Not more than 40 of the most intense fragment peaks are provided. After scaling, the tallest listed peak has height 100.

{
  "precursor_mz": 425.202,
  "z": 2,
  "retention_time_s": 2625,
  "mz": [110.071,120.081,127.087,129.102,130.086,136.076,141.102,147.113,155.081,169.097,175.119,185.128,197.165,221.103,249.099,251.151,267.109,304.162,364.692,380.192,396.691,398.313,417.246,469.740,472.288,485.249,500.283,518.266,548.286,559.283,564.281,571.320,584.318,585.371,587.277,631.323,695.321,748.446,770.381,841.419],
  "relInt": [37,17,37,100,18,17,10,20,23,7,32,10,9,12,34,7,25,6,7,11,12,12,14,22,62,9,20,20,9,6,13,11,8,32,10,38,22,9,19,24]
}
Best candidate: GPMM[Oxidation]LER
Posterior probability: 0.65
Close rivals: GPM[Oxidation]MLER, probability 0.35
Peak identities, assuming the first: y5-64 at 631.323 | a2 at 127.087 | y1 at 175.119 | b2 at 155.081 | y5 at 695.321 | y4-64 at 500.283 | y3 at 417.246 | y4 at 564.281 | y6^2 at 396.691 | y6-64^2 at 364.692 | y2 at 304.162

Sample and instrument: The peptides result from digestion with trypsin. Note that the data were acquired on Orbitrap Exploris 480 with HCD fragmentation.